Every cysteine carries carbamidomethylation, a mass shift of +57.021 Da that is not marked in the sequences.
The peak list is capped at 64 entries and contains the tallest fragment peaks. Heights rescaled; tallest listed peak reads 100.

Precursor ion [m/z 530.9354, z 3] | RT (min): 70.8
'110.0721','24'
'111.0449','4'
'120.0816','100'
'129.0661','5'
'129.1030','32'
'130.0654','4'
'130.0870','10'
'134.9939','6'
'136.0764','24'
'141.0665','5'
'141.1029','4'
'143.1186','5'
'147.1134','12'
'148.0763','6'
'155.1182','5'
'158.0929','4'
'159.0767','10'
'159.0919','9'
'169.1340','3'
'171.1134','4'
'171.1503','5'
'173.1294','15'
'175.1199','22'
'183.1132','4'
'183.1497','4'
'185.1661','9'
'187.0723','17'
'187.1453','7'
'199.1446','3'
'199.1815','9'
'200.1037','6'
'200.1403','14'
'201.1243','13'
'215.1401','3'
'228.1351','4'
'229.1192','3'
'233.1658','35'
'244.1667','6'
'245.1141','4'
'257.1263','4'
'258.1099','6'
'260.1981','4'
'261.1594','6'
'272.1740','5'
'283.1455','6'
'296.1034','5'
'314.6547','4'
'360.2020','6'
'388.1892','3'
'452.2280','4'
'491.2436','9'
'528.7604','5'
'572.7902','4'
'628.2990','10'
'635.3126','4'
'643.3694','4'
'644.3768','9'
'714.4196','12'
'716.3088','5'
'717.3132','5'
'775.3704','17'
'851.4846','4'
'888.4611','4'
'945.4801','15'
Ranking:
1. FLGEAQGIFHMGQR (0.80)
2. FLGEAQGLFHMGQR (0.15)
Mass alone cannot separate the I and L versions.
Measured neutral mass: 1589.784 Da
Explained peaks for the first candidate: 110.0721 Imm-H, 120.0816 Imm-F, 143.1186 LG-CO internal, 158.0929 y1-NH3+, 159.0767 GE-CO internal, 171.1134 LG internal, 175.1199 y1+, 187.0723 GE internal, 200.1037 AQ internal, 233.1658 a2+, 257.1263 AQG internal, 258.1099 GEA internal, 261.1594 b2+, 314.6547 y5++, 360.2020 y3+, 388.1892 y6++, 491.2436 y4+, 528.7604 y9-NH3++, 572.7902 y10++, 628.2990 y5+, 775.3704 y6+, 888.4611 y7+, 945.4801 y8+

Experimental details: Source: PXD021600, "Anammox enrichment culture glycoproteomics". Species listed for the study: Candidatus Kuenenia stuttgartensis and Candidatus Brocadia sapporoensis. Experimental condition: material: enrichment culture biomass. Enzyme: trypsin. Instrument: Q Exactive; fragmentation: HCD.